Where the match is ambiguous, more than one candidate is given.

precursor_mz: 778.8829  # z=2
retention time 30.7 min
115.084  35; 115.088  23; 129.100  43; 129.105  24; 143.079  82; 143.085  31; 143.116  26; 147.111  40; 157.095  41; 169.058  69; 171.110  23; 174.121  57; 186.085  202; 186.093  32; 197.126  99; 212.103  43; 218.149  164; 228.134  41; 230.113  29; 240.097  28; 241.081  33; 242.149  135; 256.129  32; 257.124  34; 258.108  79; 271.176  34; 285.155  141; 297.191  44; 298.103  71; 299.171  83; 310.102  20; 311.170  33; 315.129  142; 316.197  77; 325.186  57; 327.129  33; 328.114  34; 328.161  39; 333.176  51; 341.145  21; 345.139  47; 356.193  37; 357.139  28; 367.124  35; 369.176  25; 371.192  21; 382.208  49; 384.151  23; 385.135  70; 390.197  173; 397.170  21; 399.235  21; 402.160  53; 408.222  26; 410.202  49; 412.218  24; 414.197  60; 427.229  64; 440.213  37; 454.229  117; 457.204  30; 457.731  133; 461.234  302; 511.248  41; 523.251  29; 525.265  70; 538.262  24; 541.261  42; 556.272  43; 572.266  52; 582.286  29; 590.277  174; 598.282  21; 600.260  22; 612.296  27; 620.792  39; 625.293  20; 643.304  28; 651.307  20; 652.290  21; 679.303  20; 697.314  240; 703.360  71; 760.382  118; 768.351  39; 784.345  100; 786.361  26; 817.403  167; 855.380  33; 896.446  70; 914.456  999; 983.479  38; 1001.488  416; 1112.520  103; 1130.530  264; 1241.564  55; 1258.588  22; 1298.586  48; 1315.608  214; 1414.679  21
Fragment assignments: y(1) +K = 147.111; y(2) +A = 218.149; y(3) +N(+0.98) = 333.176; y(4) +G = 390.197; y(5) +A = 461.234; y(6) +E = 590.277; y(7) +L = 703.360; y(8) +G = 760.382; y(9) +G = 817.403; y(10) +P = 914.456; y(10)²⁺ = 457.731; y(11) +S = 1001.488; y(12) +E = 1130.530; y(13) +Q = 1258.588; y(14) +G = 1315.608; y(15) +V = 1414.679; b(2) +AA = 143.079; b(3) +V = 242.149; b(4) +G = 299.171; b(5) +Q = 427.229; b(6) +E = 556.272; b(7) +S = 643.304; y(6)-H2O = 572.266; y(10)-H2O = 896.446; y(11)-H2O = 983.479; y(12)-H2O = 1112.520; y(13)-NH3 = 1241.564; y(13)-H2O²⁺ = 620.792; y(14)-NH3 = 1298.586; b(5)-NH3 = 410.202; b(6)-H2O = 538.262; b(7)-H2O = 625.293; a(2) = 115.088; a(4) = 271.176; a(5) = 399.235; VG internal = 157.095; AV internal = 171.110; GQ internal = 186.085; PGG internal = 212.103; AVG internal = 228.134; QE-CO internal = 230.113; QE-H2O internal = 240.097; QE internal = 258.108; VGQ internal = 285.155; GQE internal = 315.129; PGGL internal = 325.186; QES-H2O internal = 327.129; QES internal = 345.139; AVGQ internal = 356.193; GLEA internal = 371.192; GQES internal = 402.160; VGQE internal = 414.197; PGGLE internal = 454.229; PGGLEA internal = 525.265
Suggested sequence: AAVGQESPGGLEAGN(+0.98)AK
Reliability: very high
Modified residues: deamidation on N15 | Chemical formula: C64H105N19O26 | Error: +2.2 ppm | Share of listed intensity explained: 74% | Cleavages seen: 15 of 16 | Source protein: Sister chromatid cohesion protein PDS5 homolog A (PDS5A, Q29RF7) | Neutral mass: 1555.751 Da | Order not shown by the fragments: none

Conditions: Organism: Homo sapiens. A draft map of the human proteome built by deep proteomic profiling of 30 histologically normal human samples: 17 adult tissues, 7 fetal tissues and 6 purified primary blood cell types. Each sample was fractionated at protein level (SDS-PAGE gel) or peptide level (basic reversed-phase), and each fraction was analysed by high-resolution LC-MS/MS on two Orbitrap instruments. Sample conditions: clinical group: histologically normal; time: adult; material: CD8+ T cells; extract: basic reversed-phase peptide fractionation; method: basic reversed-phase fractionation, LTQ Orbitrap Elite; fraction: 15. The proteins underwent trypsin digestion. Fragmentation by HCD.